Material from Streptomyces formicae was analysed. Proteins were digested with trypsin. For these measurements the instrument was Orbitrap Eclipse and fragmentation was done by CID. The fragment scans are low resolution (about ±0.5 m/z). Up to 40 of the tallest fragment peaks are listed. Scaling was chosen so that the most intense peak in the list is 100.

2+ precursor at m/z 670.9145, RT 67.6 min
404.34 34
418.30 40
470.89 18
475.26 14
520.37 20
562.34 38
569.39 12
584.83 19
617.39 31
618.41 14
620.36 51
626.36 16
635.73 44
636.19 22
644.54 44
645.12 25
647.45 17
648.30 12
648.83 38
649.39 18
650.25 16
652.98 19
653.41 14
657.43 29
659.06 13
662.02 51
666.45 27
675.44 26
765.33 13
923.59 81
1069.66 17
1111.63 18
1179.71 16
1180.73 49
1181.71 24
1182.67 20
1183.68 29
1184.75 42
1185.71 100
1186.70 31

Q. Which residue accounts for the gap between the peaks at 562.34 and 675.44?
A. Here the gap is 113.10, a match for leucine or isoleucine (L/I) with its residue mass of 113.08.

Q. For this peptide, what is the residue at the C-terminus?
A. Arginine, symbol R.

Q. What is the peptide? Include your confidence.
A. [TMTpro]-LGSIPPTVPR [very strong, 99%]

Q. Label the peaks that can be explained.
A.
- 418.30: b1
- 475.26: b2
- 562.34: b3
- 569.39: y5
- 647.45: a4
- 649.39: y6-NH3
- 657.43: b4-H2O
- 662.02: p-H2O²⁺
- 666.45: y6
- 675.44: b4
- 923.59: y9
- 1069.66: b8

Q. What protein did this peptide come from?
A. Uncharacterized protein (KY5_6405c, A0A291QIZ3), residues 72 to 81.

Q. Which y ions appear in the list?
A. y5, y6 and y9.

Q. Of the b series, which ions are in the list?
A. b1, b2, b3, b4 and b8.